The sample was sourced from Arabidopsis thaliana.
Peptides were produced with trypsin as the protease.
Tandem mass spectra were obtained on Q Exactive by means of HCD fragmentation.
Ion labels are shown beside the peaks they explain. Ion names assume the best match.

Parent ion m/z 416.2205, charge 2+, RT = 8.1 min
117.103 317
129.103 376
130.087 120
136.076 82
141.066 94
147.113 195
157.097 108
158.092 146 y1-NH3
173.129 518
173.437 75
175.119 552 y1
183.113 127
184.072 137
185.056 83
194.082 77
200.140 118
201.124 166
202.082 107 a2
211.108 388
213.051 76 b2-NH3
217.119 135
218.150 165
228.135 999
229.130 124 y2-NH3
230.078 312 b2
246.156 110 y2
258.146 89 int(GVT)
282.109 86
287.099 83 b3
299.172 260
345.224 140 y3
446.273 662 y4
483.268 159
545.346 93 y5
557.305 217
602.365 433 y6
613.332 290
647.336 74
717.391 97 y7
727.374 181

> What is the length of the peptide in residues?
8 residues in total.

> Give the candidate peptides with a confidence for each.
{"NDGVTVAR": "high"}